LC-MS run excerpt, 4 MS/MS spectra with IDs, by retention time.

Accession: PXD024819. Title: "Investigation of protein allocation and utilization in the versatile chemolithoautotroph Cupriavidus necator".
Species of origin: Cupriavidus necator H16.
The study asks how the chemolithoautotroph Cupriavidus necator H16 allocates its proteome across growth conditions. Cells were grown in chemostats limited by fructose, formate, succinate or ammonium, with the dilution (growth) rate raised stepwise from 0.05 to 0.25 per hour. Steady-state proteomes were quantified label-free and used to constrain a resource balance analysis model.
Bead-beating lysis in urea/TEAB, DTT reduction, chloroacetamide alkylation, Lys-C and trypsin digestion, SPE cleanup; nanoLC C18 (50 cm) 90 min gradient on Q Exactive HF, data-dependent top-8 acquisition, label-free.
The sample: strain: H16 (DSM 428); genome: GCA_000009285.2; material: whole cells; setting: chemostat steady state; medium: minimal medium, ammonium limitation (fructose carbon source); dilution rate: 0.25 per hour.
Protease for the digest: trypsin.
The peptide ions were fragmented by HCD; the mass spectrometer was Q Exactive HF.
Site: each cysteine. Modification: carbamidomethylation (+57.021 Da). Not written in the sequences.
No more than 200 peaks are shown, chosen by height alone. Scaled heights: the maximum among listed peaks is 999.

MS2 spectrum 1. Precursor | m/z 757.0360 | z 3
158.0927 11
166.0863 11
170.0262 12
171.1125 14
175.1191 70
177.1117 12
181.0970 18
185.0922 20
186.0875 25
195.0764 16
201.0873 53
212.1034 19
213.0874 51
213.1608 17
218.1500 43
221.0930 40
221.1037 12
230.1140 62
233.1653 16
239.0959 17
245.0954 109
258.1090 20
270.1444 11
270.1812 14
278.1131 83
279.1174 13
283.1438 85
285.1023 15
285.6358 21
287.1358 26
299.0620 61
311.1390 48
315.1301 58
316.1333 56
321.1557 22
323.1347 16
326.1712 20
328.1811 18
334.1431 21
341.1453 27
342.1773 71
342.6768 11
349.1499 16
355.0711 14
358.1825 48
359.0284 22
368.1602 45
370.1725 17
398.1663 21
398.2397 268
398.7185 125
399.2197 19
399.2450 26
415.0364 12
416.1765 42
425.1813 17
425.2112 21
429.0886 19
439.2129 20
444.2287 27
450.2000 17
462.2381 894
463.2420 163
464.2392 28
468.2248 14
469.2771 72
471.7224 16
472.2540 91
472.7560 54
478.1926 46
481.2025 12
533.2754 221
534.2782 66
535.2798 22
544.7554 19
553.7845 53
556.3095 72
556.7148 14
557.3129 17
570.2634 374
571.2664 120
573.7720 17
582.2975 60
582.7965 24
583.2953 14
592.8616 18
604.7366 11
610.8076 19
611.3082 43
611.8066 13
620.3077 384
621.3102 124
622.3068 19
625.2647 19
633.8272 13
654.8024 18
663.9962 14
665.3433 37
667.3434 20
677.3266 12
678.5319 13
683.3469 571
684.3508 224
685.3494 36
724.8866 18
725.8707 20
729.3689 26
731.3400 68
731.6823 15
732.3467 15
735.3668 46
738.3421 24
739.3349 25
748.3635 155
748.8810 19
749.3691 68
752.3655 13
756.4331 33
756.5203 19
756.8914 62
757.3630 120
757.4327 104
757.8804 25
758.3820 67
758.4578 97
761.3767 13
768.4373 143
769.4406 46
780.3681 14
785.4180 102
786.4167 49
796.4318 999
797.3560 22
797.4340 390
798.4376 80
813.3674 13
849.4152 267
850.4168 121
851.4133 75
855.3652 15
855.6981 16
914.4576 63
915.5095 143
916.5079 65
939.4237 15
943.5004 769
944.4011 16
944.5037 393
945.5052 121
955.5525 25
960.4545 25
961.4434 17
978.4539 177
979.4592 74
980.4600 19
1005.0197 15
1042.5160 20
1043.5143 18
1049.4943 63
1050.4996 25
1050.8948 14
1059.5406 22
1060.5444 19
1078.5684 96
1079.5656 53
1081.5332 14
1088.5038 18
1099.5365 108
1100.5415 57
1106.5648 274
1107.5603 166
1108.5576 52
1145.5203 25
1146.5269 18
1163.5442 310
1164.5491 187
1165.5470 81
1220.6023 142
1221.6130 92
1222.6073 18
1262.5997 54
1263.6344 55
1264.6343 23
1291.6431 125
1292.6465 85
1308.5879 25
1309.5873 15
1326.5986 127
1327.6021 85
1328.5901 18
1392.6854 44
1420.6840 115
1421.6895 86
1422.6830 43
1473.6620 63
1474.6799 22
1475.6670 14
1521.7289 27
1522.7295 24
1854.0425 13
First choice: RSNPDIIFYGGAETQSAPM(ox)AK - 0.99
Fragment annotation:
185.09: internal-PD-CO
186.09: internal-GGA
201.09: internal-AE
212.10: internal-NP
213.09: internal-PD
218.15: y(2)+
221.09: internal-YG
230.11: internal-TQ
245.10: internal-PM(ox)
258.11: internal-GAE
278.11: internal-YGG
279.12: internal-YGG 13C
283.14: internal-FY-CO
285.64: b(5)++
287.14: internal-QSA
311.14: internal-FY
315.13: internal-GGAE
316.13: internal-APM(ox)
326.17: internal-PDI
342.18: b(6)++
342.68: b(6)++ 13C
349.15: internal-YGGA
358.18: b(3)+
368.16: internal-FYG
398.24: y(4)-CH4SO+
398.72: b(7)++
399.22: b(7)++ 13C
399.25: y(4)-CH4SO+ 13C
425.18: internal-FYGG
425.21: y(8)++
444.23: y(4)-H2O+
462.24: y(4)+
463.24: y(4)+ 13C
469.28: y(5)-CH4SO+
472.25: b(8)++
472.76: b(8)++ 13C
533.28: y(5)+
534.28: y(5)+ 13C
535.28: y(5)+ 13C2
544.76: y(11)-H2O++
553.78: b(9)++
556.31: y(6)-CH4SO+
557.31: y(6)-CH4SO+ 13C
570.26: b(5)+
571.27: b(5)+ 13C
582.30: b(10)++
582.80: b(10)++ 13C
583.30: b(10)++ 13C2
610.81: b(11)++
620.31: y(6)+
621.31: y(6)+ 13C
654.80: y(13)-H2O++
665.34: b(6)-H2O+
683.35: b(6)+
684.35: b(6)+ 13C
685.35: b(6)+ 13C2
731.34: y(7)-NH3+
732.35: y(7)-NH3+ 13C
748.36: y(7)+
749.37: y(7)+ 13C
752.37: b(14)-H2O++
761.38: b(14)++
768.44: a(7)+
769.44: a(7)+ 13C
785.42: y(8)-CH4SO+
786.42: y(8)-CH4SO+ 13C
796.43: b(7)+
797.43: b(7)+ 13C
798.44: b(7)+ 13C2
849.42: y(8)+
850.42: y(8)+ 13C
851.41: y(8)+ 13C2
914.46: y(9)-CH4SO+
915.51: a(8)+
916.51: a(8)+ 13C
943.50: b(8)+
944.50: b(8)+ 13C
945.51: b(8)+ 13C2
960.45: y(9)-H2O+
978.45: y(9)+
979.46: y(9)+ 13C
980.46: y(9)+ 13C2
1042.52: y(11)-CH4SO+
1043.51: y(11)-CH4SO+ 13C
1049.49: y(10)+
1050.50: y(10)+ 13C
1078.57: a(9)+
1079.57: a(9)+ 13C
1088.50: y(11)-H2O+
1099.54: y(12)-CH4SO+
1100.54: y(12)-CH4SO+ 13C
1106.56: b(9)+
1107.56: b(9)+ 13C
1108.56: b(9)+ 13C2
1145.52: y(12)-H2O+
1146.53: y(12)-H2O+ 13C
1163.54: y(12)+
1164.55: y(12)+ 13C
1165.55: y(12)+ 13C2
1220.60: b(11)+
1221.61: b(11)+ 13C
1222.61: b(11)+ 13C2
1262.60: y(13)-CH4SO+
1291.64: b(12)+
1292.65: b(12)+ 13C
1308.59: y(13)-H2O+
1309.59: y(13)-H2O+ 13C
1326.60: y(13)+
1327.60: y(13)+ 13C
1392.69: a(13)+
1420.68: b(13)+
1421.69: b(13)+ 13C
1422.68: b(13)+ 13C2
1473.66: y(14)+
1521.73: b(14)+
1522.73: b(14)+ 13C

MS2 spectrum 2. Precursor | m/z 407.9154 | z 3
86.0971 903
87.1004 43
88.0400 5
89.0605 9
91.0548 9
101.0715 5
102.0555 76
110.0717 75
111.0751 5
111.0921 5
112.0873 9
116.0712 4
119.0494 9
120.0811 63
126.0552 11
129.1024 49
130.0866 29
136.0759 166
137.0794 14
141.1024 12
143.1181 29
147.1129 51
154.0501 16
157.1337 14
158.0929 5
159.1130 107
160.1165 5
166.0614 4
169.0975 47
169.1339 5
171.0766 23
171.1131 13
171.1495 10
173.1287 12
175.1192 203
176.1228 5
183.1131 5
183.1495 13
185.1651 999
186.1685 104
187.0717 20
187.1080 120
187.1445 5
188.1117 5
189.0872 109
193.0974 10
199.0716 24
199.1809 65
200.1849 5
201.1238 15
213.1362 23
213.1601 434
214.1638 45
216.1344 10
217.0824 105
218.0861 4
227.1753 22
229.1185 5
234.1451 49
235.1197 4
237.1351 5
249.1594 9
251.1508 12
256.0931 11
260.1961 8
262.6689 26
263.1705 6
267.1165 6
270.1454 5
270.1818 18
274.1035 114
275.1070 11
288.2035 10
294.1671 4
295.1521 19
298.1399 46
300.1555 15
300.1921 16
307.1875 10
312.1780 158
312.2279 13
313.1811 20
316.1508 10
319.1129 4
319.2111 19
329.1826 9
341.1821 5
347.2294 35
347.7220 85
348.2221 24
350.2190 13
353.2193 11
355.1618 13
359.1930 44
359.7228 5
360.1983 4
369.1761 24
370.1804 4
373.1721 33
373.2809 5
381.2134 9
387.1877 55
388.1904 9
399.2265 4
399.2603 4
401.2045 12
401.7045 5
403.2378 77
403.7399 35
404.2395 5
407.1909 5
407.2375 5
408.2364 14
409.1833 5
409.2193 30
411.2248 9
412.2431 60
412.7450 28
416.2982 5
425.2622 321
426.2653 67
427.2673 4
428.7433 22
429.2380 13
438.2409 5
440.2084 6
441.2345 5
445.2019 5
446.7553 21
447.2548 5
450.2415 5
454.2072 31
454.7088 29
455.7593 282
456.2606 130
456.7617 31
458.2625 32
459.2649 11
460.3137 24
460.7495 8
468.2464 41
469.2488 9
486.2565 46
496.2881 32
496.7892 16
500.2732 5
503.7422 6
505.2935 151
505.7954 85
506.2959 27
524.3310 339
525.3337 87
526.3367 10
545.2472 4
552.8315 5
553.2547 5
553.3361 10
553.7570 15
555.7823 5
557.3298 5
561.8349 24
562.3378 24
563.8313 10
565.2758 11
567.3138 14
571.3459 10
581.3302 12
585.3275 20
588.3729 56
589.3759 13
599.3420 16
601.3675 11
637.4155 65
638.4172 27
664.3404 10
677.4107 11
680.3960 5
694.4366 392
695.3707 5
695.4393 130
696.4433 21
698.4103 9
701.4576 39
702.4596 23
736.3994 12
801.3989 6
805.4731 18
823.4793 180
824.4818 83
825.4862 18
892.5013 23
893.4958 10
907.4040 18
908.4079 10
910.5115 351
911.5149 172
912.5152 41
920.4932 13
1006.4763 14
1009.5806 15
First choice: VLVSEGLVLHR - 0.99
Fragment annotation:
86.10: immonium L/I
87.10: immonium L/I 13C
102.06: immonium E
110.07: immonium H
111.08: immonium H 13C
112.09: immonium R-NH3
143.12: internal-GL-CO
158.09: y(1)-NH3+
159.11: internal-VS-CO
160.12: internal-VS-CO 13C
169.10: internal-VS-H2O
171.11: internal-GL
175.12: y(1)+
176.12: y(1)+ 13C
185.17: a(2)+
186.17: a(2)+ 13C
187.07: internal-EG
187.11: internal-VS
188.11: internal-VS 13C
189.09: internal-SE-CO
199.07: internal-SE-H2O
213.14: y(3)++
213.16: b(2)+
214.16: b(2)+ 13C
217.08: internal-SE
218.09: internal-SE 13C
251.15: internal-LH
256.09: internal-SEG-H2O
262.67: y(4)++
263.17: y(4)++ 13C
270.18: internal-GLV
274.10: internal-SEG
275.11: internal-SEG 13C
294.17: y(2)-H2O+
295.15: y(2)-NH3+
298.14: internal-VSE-H2O
300.16: internal-EGL
300.19: internal-LVS
312.18: y(2)+
312.23: b(3)+
313.18: y(2)+ 13C
316.15: internal-VSE
319.21: y(5)++
347.72: y(6)++
348.22: y(6)++ 13C
350.22: internal-VLH
373.17: internal-VSEG
387.19: internal-SEGL
388.19: internal-SEGL 13C
399.23: internal-EGLV
399.26: b(4)+
403.24: y(7)-H2O++
403.74: y(7)-H2O++ 13C
404.24: y(7)-H2O++ 13C2
412.24: y(7)++
412.75: y(7)++ 13C
425.26: y(3)+
426.27: y(3)+ 13C
427.27: y(3)+ 13C2
429.24: internal-LVSE
446.76: y(8)-H2O++
447.25: y(8)-H2O++ 13C
455.76: y(8)++
456.26: y(8)++ 13C
456.76: y(8)++ 13C2
496.29: y(9)-H2O++
496.79: y(9)-H2O++ 13C
505.29: y(9)++
505.80: y(9)++ 13C
506.30: y(9)++ 13C2
524.33: y(4)+
525.33: y(4)+ 13C
526.34: y(4)+ 13C2
552.83: y(10)-H2O++
557.33: a(6)+
561.83: y(10)++
562.34: y(10)++ 13C
567.31: b(6)-H2O+
585.33: b(6)+
637.42: y(5)+
638.42: y(5)+ 13C
677.41: y(6)-NH3+
680.40: b(7)-H2O+
694.44: y(6)+
695.44: y(6)+ 13C
696.44: y(6)+ 13C2
698.41: b(7)+
805.47: y(7)-H2O+
823.48: y(7)+
824.48: y(7)+ 13C
825.49: y(7)+ 13C2
892.50: y(8)-H2O+
910.51: y(8)+
911.51: y(8)+ 13C
912.52: y(8)+ 13C2
1009.58: y(9)+

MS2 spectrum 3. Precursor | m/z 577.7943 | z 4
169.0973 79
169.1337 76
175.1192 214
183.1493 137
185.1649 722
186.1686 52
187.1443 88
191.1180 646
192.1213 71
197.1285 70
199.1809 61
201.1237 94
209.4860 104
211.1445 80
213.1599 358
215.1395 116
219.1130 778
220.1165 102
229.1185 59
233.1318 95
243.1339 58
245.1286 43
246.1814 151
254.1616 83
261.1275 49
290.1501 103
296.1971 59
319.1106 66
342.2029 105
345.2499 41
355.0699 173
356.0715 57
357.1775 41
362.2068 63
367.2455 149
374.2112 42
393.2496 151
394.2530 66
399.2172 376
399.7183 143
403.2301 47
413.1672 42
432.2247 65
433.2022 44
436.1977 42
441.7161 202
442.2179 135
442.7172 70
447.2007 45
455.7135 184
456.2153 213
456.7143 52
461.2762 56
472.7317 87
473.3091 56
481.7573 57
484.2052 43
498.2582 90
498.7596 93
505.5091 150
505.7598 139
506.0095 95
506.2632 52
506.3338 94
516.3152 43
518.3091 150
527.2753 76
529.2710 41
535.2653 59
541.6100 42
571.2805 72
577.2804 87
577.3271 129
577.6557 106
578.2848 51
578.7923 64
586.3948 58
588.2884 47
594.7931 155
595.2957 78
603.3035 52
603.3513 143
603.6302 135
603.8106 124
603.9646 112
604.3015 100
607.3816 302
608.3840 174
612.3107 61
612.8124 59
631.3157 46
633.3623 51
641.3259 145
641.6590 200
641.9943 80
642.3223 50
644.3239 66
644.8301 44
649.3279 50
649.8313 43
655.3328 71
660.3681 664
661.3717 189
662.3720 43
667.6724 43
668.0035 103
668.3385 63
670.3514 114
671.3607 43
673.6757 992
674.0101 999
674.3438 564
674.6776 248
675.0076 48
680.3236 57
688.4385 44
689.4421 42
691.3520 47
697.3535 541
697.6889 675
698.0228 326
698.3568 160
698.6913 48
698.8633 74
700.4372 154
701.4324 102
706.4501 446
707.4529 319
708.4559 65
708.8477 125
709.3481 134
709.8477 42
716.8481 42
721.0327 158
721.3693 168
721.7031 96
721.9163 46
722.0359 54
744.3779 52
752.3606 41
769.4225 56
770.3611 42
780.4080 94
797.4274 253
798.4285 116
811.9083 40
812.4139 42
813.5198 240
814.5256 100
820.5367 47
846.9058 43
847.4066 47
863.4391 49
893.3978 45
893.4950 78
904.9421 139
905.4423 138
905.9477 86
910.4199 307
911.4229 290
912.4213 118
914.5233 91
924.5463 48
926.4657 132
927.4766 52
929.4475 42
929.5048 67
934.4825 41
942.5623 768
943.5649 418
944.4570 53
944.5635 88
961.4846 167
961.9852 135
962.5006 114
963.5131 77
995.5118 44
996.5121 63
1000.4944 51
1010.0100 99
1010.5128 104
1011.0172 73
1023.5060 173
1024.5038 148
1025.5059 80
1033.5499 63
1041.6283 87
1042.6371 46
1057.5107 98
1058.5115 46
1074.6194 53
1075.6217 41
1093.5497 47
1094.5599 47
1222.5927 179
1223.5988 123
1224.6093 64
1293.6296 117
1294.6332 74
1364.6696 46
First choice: FAAPLADRFYVMEHGSIVER - 0.99
Fragment annotation:
175.12: y(1)+
191.12: a(2)+
192.12: a(2)+ 13C
219.11: b(2)+
220.12: b(2)+ 13C
290.15: b(3)+
399.22: y(7)++
399.72: y(7)++ 13C
403.23: y(3)+
505.51: y(17)++++
505.76: y(17)++++ 13C
506.01: y(17)++++ 13C2
506.26: y(17)++++ 13C3
516.32: y(4)+
541.61: y(13)+++
603.35: y(5)+
603.63: y(15)+++
603.96: y(15)+++ 13C
604.30: y(15)+++ 13C2
641.33: y(16)+++
641.66: y(16)+++ 13C
641.99: y(16)+++ 13C2
660.37: y(6)+
661.37: y(6)+ 13C
662.37: y(6)+ 13C2
673.68: y(17)+++
674.01: y(17)+++ 13C
674.34: y(17)+++ 13C2
674.68: y(17)+++ 13C3
697.35: y(18)+++
697.69: y(18)+++ 13C
698.02: y(18)+++ 13C2
698.36: y(18)+++ 13C3
721.03: y(19)+++
721.37: y(19)+++ 13C
721.70: y(19)+++ 13C2
722.04: y(19)+++ 13C3
780.41: y(7)-NH3+
797.43: y(7)+
798.43: y(7)+ 13C
811.91: y(13)++
812.41: y(13)++ 13C
904.94: y(15)++
905.44: y(15)++ 13C
905.95: y(15)++ 13C2
926.47: y(8)+
927.48: y(8)+ 13C
944.46: b(17)-H2O++
961.48: y(16)++
961.99: y(16)++ 13C
1010.01: y(17)++
1010.51: y(17)++ 13C
1011.02: y(17)++ 13C2
1057.51: y(9)+
1058.51: y(9)+ 13C
Likely also present: LVELNLQVVK (2+, m/z 577.86): b(2)+ 213.16, y(2)+ 246.18, b(3)+ 342.20, y(3)+ 345.25, y(4)+ 473.31, y(5)+ 586.39, y(6)+ 700.44, y(7)+ 813.52, y(8)+ 942.56, y(9)+ 1041.63

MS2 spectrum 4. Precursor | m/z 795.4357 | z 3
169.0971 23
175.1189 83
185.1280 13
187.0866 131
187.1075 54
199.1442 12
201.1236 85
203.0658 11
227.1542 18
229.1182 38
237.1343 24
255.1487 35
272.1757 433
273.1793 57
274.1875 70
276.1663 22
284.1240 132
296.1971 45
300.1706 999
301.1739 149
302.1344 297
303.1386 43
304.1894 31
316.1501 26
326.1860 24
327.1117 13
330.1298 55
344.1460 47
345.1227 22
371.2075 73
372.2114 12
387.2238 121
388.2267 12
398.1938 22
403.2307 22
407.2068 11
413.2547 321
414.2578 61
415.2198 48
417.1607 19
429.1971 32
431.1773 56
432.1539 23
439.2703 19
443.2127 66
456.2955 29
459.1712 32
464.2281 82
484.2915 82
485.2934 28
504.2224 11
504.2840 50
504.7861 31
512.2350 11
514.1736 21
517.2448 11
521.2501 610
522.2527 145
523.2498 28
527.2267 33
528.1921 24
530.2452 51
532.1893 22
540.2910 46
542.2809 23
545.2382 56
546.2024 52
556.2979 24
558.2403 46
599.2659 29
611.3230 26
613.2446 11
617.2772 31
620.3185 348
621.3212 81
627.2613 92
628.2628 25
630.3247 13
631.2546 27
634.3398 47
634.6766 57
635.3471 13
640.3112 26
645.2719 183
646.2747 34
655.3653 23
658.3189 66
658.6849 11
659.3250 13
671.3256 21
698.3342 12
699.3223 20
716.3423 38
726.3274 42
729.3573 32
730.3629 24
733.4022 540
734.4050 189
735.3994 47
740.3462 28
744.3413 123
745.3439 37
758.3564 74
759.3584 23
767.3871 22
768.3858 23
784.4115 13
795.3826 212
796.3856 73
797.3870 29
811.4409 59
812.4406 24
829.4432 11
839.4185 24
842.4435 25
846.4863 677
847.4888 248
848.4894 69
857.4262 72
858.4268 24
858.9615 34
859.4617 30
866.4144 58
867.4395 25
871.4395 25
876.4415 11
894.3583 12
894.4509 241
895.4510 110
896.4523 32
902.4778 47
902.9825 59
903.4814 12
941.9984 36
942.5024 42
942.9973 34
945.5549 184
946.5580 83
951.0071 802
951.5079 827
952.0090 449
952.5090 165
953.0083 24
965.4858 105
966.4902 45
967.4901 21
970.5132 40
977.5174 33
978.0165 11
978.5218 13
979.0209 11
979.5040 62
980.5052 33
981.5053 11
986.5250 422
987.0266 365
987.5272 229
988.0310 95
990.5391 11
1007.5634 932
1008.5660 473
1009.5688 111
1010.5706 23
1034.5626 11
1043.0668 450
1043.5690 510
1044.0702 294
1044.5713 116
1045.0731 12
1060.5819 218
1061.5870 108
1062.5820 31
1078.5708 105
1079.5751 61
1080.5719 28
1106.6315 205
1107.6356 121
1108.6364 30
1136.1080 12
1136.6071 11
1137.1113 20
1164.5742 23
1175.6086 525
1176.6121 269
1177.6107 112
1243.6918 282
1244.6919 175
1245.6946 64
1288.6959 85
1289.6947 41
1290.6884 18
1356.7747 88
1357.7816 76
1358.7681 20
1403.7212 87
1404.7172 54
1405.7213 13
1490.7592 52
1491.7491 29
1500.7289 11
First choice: LWLAPSCSLLHVPVSLAHEVR - 0.99
Fragment annotation:
169.10: internal-AP
175.12: y(1)+
185.13: internal-LA
201.12: internal-SL
229.12: internal-EV
237.13: internal-HV
272.18: a(2)+
273.18: a(2)+ 13C
274.19: y(2)+
296.20: internal-VPV
300.17: b(2)+
301.17: b(2)+ 13C
327.11: internal-PSC-H2O
345.12: internal-PSC
371.21: internal-WLA
372.21: internal-WLA 13C
403.23: y(3)+
413.25: b(3)+
414.26: b(3)+ 13C
432.15: internal-PSCS
456.30: a(4)+
484.29: b(4)+
485.29: b(4)+ 13C
504.28: y(9)++
504.79: y(9)++ 13C
540.29: y(4)+
545.24: internal-PSCSL
611.32: y(5)+
658.32: internal-PSCSLL
659.33: internal-PSCSLL 13C
811.44: y(7)+
812.44: y(7)+ 13C
858.96: y(15)++
859.46: y(15)++ 13C
902.48: y(16)++
902.98: y(16)++ 13C
903.48: y(16)++ 13C2
942.00: y(17)-H2O++
942.50: y(17)-H2O++ 13C
943.00: y(17)-H2O++ 13C2
951.01: y(17)++
951.51: y(17)++ 13C
952.01: y(17)++ 13C2
952.51: y(17)++ 13C3
977.52: y(18)-H2O++
978.02: y(18)-H2O++ 13C
978.52: y(18)-H2O++ 13C2
979.02: y(18)-H2O++ 13C3
986.53: y(18)++
987.03: y(18)++ 13C
987.53: y(18)++ 13C2
988.03: y(18)++ 13C3
990.54: y(9)-NH3+
1007.56: y(9)+
1008.57: y(9)+ 13C
1009.57: y(9)+ 13C2
1010.57: y(9)+ 13C3
1034.56: y(19)-NH3++
1043.07: y(19)++
1043.57: y(19)++ 13C
1044.07: y(19)++ 13C2
1044.57: y(19)++ 13C3
1106.63: y(10)+
1107.64: y(10)+ 13C
1108.64: y(10)+ 13C2
1136.11: y(20)++
1136.61: y(20)++ 13C
1137.11: y(20)++ 13C2
1243.69: y(11)+
1244.69: y(11)+ 13C
1245.69: y(11)+ 13C2
1356.77: y(12)+
1357.78: y(12)+ 13C
Likely also present: VSDIDDVILVGGMTR (2+, m/z 795.42): b(2)+ 187.11, y(2)+ 276.17, b(3)+ 302.13, y(3)+ 407.21, b(4)+ 415.22, y(4)+ 464.23, y(5)+ 521.25, b(5)+ 530.25, y(6)+ 620.32, b(6)+ 645.27, y(7)+ 733.40, b(7)+ 744.34, y(8)+ 846.49, b(8)+ 857.43, y(9)+ 945.55, b(9)+ 970.51, y(10)+ 1060.58, y(11)+ 1175.61, y(12)+ 1288.70, y(13)+ 1403.72, y(14)+ 1490.76